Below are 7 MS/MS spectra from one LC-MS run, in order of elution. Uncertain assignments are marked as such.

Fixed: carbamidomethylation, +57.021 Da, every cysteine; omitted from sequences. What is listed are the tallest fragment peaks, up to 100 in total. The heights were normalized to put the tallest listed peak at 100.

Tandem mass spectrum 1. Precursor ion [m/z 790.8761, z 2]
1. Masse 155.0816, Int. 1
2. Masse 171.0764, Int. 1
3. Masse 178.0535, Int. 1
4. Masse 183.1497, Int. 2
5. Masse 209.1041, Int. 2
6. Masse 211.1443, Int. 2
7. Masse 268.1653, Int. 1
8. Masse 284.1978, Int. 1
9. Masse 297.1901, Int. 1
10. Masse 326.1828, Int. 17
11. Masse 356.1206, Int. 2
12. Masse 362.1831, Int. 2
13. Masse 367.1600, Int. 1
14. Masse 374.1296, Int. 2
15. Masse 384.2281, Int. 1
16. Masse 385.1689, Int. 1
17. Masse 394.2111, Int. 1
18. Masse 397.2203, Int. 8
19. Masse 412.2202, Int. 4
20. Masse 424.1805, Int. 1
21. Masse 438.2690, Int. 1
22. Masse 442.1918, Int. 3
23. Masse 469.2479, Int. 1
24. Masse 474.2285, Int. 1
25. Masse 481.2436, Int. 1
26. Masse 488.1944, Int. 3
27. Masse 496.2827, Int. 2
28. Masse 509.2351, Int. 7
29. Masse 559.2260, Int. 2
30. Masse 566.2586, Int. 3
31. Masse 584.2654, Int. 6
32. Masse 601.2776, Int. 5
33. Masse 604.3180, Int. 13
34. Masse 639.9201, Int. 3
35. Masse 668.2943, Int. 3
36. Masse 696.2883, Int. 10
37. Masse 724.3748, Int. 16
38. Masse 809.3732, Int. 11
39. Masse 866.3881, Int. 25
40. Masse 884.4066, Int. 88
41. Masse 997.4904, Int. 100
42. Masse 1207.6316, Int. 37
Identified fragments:
* 326.1828 = y3 +HGI
* 397.2203 = y4 +A
* 724.3748 = y7 +NNV
* 884.4066 = y8 +C
* 997.4904 = y9 +L
* 1207.6316 = y11 +PL
* 604.3180 = y11++
* 374.1296 = b5
* 584.2654 = b7 +PL
* 356.1206 = b5-H2O
* 566.2586 = b7-H2O
* 155.0816 = internal-GP
* 183.1497 = internal-PL-CO
* 209.1041 = internal-AH
* 211.1443 = internal-PL
* 268.1653 = internal-GPL
* 488.1944 = internal-CNNV
Peptide call: GDSGGPLLCNNVAHGI (confidence 90%)
Precursor mass error: -2.3 ppm

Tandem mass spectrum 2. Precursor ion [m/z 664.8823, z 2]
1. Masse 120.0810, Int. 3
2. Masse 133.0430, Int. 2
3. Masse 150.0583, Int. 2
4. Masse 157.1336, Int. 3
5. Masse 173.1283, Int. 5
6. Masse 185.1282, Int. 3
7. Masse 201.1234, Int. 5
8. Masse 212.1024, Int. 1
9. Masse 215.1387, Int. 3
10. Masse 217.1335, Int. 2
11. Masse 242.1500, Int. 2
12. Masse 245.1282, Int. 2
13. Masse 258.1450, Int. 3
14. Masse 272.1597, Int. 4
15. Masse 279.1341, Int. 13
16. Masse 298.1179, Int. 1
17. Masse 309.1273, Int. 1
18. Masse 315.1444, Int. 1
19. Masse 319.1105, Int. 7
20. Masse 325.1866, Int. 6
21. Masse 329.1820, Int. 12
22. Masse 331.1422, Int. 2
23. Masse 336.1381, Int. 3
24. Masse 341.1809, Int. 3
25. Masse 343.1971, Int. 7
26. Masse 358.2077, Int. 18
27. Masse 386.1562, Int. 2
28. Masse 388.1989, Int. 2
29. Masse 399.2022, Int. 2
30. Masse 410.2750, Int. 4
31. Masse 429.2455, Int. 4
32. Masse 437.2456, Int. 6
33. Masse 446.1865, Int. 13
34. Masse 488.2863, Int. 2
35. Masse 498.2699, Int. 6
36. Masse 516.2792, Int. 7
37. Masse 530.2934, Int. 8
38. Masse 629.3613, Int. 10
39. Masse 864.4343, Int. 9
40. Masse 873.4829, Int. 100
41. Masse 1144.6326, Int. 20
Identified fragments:
* 358.2077 = y3 +PNK
* 429.2455 = y4 +A
* 530.2934 = y5 +T
* 629.3613 = y6 +V
* 873.4829 = y8 +PF
* 437.2456 = y8++
* 1144.6326 = y11 +TGL
* 185.1282 = b2 +AL
* 343.1971 = b4 +TG
* 341.1809 = y3-NH3
* 325.1866 = b4-H2O
* 157.1336 = a2
* 173.1283 = internal-VT-CO
* 201.1234 = internal-VT
* 212.1024 = internal-PN
* 215.1387 = internal-LT
* 217.1335 = internal-PF-CO
* 245.1282 = internal-PF
* 272.1597 = internal-LTG
* 516.2792 = internal-PFVTA
* 120.0810 = immonium F
Peptide call: ALTGLPFVTAPNK (confidence 98%)
Precursor mass error: +0.0 ppm

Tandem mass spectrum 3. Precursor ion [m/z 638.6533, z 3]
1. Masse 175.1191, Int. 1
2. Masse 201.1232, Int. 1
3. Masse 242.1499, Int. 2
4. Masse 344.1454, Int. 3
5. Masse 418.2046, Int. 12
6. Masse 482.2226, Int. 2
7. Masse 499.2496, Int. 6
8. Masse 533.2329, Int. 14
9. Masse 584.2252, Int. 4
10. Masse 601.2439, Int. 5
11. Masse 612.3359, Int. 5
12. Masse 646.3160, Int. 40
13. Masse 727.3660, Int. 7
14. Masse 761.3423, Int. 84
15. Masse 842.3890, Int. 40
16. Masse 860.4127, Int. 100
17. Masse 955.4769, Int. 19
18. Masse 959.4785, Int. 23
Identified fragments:
* 175.1191 = y1 +R
* 418.2046 = y3 +NQ(+0.98)
* 533.2329 = y4 +D
* 646.3160 = y5 +L
* 761.3423 = y6 +D
* 860.4127 = y7 +V
* 959.4785 = y8 +V
* 242.1499 = b2 +LQ
* 499.2496 = b4 +QE
* 612.3359 = b5 +L
* 727.3660 = b6 +D
* 842.3890 = b7 +D
* 955.4769 = b8 +L
* 482.2226 = b4-NH3
* 344.1454 = internal-LDD
Peptide call: LQQELDDLVVDLDNQ(+0.98)R (confidence 50%) / LQQELDDLVVDLDN(+0.98)QR (confidence 45%)

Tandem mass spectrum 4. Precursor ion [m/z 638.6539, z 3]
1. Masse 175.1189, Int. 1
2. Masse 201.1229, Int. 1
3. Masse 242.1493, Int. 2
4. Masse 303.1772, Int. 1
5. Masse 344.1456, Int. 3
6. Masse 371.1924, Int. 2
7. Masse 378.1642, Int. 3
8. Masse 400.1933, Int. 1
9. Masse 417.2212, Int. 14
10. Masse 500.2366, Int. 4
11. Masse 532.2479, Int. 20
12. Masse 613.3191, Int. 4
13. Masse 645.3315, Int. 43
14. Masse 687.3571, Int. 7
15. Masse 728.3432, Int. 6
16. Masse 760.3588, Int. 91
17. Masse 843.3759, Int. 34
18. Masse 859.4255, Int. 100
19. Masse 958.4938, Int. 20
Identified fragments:
* 175.1189 = y1 +R
* 303.1772 = y2 +Q
* 417.2212 = y3 +N
* 532.2479 = y4 +D
* 645.3315 = y5 +L
* 760.3588 = y6 +D
* 859.4255 = y7 +V
* 958.4938 = y8 +V
* 242.1493 = b2 +LQ
* 371.1924 = b3 +Q(+0.98)
* 500.2366 = b4 +E
* 613.3191 = b5 +L
* 728.3432 = b6 +D
* 843.3759 = b7 +D
* 400.1933 = y3-NH3
* 344.1456 = internal-LDD
Peptide call: LQQ(+0.98)ELDDLVVDLDNQR (confidence 85%) / LQ(+0.98)QELDDLVVDLDNQR (confidence 15%)
Precursor mass error: +1.1 ppm

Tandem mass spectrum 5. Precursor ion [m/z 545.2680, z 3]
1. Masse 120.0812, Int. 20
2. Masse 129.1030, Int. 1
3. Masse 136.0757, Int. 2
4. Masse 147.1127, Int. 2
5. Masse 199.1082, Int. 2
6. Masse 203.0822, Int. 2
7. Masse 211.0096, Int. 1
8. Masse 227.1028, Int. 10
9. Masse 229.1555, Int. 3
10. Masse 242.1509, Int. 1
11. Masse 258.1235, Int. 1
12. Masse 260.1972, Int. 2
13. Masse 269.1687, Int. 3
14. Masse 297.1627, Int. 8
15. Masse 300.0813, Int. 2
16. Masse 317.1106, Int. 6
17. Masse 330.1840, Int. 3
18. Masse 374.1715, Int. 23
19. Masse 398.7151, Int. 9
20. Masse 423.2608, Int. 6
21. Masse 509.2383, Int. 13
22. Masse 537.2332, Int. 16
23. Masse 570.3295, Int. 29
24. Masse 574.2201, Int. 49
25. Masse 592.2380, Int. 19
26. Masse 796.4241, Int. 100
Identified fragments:
* 147.1127 = y1 +K
* 260.1972 = y2 +L
* 423.2608 = y3 +Y
* 570.3295 = y4 +F
* 796.4241 = y6 +PE
* 398.7151 = y6++
* 592.2380 = b5
* 129.1030 = y1-H2O
* 258.1235 = b2-H2O
* 199.1082 = internal-PE-CO
* 227.1028 = internal-PE
* 317.1106 = internal-SND
* 374.1715 = internal-FPE
* 537.2332 = internal-PEFY
* 120.0812 = immonium F
* 136.0757 = immonium Y
Peptide call: QFSNDVFPEFYLK (confidence 99%)
Precursor mass error: -0.1 ppm

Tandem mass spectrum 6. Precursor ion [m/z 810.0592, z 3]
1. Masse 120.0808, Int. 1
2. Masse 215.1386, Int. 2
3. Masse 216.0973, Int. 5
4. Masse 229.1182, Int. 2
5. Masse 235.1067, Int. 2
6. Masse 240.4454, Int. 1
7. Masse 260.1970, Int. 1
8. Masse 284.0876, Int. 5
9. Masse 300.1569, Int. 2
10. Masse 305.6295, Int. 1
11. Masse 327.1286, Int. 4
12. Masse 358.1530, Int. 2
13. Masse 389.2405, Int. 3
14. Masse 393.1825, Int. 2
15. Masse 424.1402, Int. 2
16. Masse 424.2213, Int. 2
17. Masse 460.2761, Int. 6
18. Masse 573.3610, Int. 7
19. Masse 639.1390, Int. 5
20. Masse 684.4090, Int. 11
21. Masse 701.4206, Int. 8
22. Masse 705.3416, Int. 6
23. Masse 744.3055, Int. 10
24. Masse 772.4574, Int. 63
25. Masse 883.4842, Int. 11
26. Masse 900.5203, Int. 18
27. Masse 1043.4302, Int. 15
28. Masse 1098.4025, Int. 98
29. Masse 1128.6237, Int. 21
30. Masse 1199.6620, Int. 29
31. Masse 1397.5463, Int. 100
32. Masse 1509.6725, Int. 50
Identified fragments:
* 260.1970 = y2 +LK
* 389.2405 = y3 +E
* 460.2761 = y4 +A
* 573.3610 = y5 +I
* 701.4206 = y6 +Q
* 772.4574 = y7 +A
* 900.5203 = y8 +Q
* 1128.6237 = y10 +DL
* 1199.6620 = y11 +A
* 883.4842 = y8-NH3
* 284.0876 = b3-H2O
* 1098.4025 = b10-H2O
* 229.1182 = internal-DL
* 300.1569 = internal-IAD
* 120.0808 = immonium F
Peptide call: EGDASDFHEQIADLQAQIAELK (confidence 90%)
Precursor mass error: +0.2 ppm

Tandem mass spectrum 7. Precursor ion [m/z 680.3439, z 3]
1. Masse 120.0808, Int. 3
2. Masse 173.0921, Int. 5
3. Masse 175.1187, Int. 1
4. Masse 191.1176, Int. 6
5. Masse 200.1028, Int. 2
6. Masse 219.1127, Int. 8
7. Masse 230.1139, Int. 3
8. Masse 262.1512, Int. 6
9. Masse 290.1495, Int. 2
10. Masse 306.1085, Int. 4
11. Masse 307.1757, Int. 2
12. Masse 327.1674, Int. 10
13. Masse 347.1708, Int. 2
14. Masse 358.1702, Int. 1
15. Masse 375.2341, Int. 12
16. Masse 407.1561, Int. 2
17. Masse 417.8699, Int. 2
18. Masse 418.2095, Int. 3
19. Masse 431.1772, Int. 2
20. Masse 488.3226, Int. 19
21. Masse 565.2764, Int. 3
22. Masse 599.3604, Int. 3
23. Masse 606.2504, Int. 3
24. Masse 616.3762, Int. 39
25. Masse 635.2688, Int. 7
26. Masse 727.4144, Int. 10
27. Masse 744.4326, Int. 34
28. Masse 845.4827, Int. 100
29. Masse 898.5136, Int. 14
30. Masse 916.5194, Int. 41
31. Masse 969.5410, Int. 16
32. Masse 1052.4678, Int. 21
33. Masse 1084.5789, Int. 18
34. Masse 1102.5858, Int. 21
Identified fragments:
* 175.1187 = y1 +R
* 262.1512 = y2 +S
* 375.2341 = y3 +L
* 488.3226 = y4 +L
* 616.3762 = y5 +Q
* 744.4326 = y6 +Q
* 845.4827 = y7 +T
* 916.5194 = y8 +A
* 1102.5858 = y10 +DA
* 219.1127 = b2 +AF
* 290.1495 = b3 +A
* 418.2095 = b4 +Q
* 565.2764 = b5 +F
* 1052.4678 = b10
* 727.4144 = y6-NH3
* 898.5136 = y8-H2O
* 969.5410 = y9-H2O
* 1084.5789 = y10-H2O
* 191.1176 = a2
* 173.0921 = internal-AT
* 200.1028 = internal-AQ
* 230.1139 = internal-TQ
* 347.1708 = internal-FAQ
* 358.1702 = internal-TQQ
* 407.1561 = internal-FGSD
* 431.1772 = internal-SDLD
* 120.0808 = immonium F
Peptide call: AFAQFGSDLDAATQQLLSR (confidence 99%)
Precursor mass error: -1.0 ppm

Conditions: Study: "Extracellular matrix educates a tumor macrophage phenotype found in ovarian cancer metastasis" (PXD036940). Organism: Homo sapiens. The study asks whether the tumor extracellular matrix directly educates tumor-associated macrophage phenotypes in ovarian cancer omental metastasis. Patient metastatic tissues were decellularized, and their ECM composition was profiled by ECM-focused proteomics; these profiles were grouped into ECM composition groups and related to disease score and immune cell counts. Monocytes were then cultured on the decellularized tissues. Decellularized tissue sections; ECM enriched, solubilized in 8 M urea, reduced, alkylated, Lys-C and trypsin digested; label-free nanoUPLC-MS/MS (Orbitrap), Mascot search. Recorded for this sample: clinical group: ovarian cancer metastasis; extract: ECM enrichment, urea solubilization, trypsin digest. Peptides were generated by digestion with trypsin. Recorded on Q Exactive.